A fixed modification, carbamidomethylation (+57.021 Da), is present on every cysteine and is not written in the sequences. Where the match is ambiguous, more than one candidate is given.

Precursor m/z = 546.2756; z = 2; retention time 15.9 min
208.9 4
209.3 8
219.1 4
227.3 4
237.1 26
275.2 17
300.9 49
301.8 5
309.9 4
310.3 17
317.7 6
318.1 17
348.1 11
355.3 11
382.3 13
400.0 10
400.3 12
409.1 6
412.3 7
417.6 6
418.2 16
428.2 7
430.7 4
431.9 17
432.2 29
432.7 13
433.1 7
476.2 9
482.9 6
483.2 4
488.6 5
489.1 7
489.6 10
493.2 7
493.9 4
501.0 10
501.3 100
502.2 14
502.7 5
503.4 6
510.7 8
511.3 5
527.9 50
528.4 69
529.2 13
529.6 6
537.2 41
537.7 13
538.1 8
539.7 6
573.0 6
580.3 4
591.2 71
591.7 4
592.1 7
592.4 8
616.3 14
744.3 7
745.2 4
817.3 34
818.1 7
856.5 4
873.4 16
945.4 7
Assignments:
ion	m/z
y2 +KK	275.2
y4 +PE	501.3
y5 +D	616.3
y6 +K	744.3
y7 +E	873.4
y8(2+) +M	502.7
b2 +SM	219.1
b3 +E	348.1
b4 +K	476.2
b5 +D	591.2
b7 +PE	817.3
b8 +K	945.4
y4-H2O	483.2
prec-H2O(2+)	537.2
y4 13C	502.2
y6 13C	745.2
b7 13C	818.1
Match: SMEKDPEKK
Posterior probability: 0.99
Other contenders: none
Modifications: none
Formula: C45H78N12O17S
Calculated monoisotopic mass: 1090.5329 Da
Precursor error: +3.5 ppm
Bonds covered: 7 of 8
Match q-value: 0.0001
Source protein: Chlorophyll a-b binding protein 6, chloroplastic (LHCA1, Q01667)
Location: 157-165
Taxon: Arabidopsis thaliana
Precursor neutral mass: 1090.537 Da

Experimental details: The sample originates from Arabidopsis thaliana. Digestion enzyme: trypsin. These are CID spectra acquired on Orbitrap Fusion. Expect fragment mass errors of up to 0.5 m/z.